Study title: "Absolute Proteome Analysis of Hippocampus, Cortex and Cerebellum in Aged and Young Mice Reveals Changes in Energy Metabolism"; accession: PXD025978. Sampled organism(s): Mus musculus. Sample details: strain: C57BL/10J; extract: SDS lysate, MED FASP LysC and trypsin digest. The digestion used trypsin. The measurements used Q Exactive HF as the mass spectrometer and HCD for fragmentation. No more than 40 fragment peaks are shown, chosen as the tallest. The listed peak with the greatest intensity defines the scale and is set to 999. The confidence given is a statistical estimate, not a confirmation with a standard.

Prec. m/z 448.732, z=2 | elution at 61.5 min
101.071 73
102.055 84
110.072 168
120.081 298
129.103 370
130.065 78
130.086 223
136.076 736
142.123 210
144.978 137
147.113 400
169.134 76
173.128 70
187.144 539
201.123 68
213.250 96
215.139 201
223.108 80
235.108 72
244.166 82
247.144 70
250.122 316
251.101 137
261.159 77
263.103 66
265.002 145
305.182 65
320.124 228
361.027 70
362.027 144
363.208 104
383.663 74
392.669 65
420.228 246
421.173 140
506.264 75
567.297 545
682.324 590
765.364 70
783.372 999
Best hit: ITDFGLCK (confidence 0.80) / LTDFGLCK (confidence 0.15)
These differ only by I and L, which have the same mass.
Precursor neutral mass: 895.449 Da
Fragment annotation (first sequence):
| m/z | ion |
|---|---|
| 120.081 | F immonium |
| 129.103 | y1-H2O |
| 130.086 | y1-NH3 |
| 147.113 | y1 |
| 187.144 | a2 |
| 215.139 | b2 |
| 235.108 | internal DF-CO |
| 250.122 | y2 |
| 263.103 | internal DF |
| 320.124 | internal DFG |
| 363.208 | y3 |
| 420.228 | y4 |
| 421.173 | internal TDFG |
| 567.297 | y5 |
| 682.324 | y6 |
| 765.364 | y7-H2O |
| 783.372 | y7 |